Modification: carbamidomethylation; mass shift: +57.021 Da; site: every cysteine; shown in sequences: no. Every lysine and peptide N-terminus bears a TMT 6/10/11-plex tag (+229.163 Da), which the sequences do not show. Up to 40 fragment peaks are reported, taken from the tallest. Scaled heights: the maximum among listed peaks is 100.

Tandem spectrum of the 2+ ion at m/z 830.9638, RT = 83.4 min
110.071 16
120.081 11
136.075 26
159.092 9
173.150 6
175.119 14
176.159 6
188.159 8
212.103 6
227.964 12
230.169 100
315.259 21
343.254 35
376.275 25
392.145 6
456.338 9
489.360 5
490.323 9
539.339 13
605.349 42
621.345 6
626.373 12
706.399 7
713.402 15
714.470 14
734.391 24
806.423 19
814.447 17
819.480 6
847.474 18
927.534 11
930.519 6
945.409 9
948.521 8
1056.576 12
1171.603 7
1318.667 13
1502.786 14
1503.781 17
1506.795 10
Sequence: LFDELTSSYK
Certainty: 99%
PTMs: only the fixed ones
Precursor mass error: +0.3 ppm
Cleavages seen: 9 of 9
Protein: Widerborst, isoform H (wdb, A0A6F7R657)
Protein positions: 601-610
Stretches of unproven order: none
Annotation: 120.081: imm F; 136.075: imm Y; 230.169: whole tag; 315.259: a1; 343.254: b1; 376.275: y1; 392.145: int. FDE; 490.323: b2; 539.339: y2; 605.349: b3; 626.373: y3; 706.399: a4; 713.402: y4; 734.391: b4; 814.447: y5; 819.480: a5; 847.474: b5; 927.534: y6; 930.519: b6-H2O; 948.521: b6; 1056.576: y7; 1171.603: y8; 1318.667: y9

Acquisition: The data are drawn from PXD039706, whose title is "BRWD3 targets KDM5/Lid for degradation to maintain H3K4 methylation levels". Species of origin: Drosophila melanogaster. The sample: material: embryos; time: 18-24 h after egg laying; extract: anti-HA immunoprecipitation; mixed conditions: BRWD3-HA IP and Oregon-R control IP, 3 replicates each. Peptides were generated by digestion with trypsin. Instrument used: Orbitrap Fusion. Fragmentation used: HCD.